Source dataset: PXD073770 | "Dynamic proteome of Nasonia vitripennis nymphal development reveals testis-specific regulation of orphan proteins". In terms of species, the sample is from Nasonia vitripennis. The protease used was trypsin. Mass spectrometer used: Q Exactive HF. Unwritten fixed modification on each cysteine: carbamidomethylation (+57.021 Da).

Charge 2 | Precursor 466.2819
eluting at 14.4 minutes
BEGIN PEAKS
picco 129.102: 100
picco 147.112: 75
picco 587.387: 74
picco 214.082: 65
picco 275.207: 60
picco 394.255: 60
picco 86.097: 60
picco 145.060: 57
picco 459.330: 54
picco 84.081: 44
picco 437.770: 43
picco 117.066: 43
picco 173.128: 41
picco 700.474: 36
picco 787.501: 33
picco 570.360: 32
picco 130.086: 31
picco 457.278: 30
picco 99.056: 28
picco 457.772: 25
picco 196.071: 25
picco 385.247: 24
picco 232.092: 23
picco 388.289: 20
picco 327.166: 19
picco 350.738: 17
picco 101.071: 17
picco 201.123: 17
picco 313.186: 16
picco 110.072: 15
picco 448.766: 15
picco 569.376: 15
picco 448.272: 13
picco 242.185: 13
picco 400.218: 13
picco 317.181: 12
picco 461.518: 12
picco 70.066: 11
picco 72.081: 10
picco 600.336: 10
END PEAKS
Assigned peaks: 147.112: y1+ +K, 275.207: y2+ +K, 388.289: y3+ +I, 459.330: y4+ +A, 587.387: y5+ +Q, 700.474: y6+ +L, 350.738: y6++, 787.501: y7+ +S, 394.255: y7++, 437.770: y8++ +S, 145.060: b2+ +GS, 232.092: b3+ +S, 129.102: y1-H2O+, 130.086: y1-NH3+, 570.360: y5-NH3+, 385.247: y7-H2O++, 214.082: b3-H2O+, 327.166: b4-H2O+, 117.066: a2+, 457.278: parent-H2O++, 457.772: parent-NH3++, 173.128: int(SL-CO), 201.123: int(SL), 242.185: int(IK), 313.186: int(LQA), 400.218: int(SLQA), 84.081: Imm-K-NH3, 86.097: Imm-L/I, 101.071: Imm-Q
Best hit: GSSLQAIKK
P(correct): 99%
Intensity explained: 87% | Cleavages seen: 8 of 8 | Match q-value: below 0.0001 | Measured neutral mass: 930.549 Da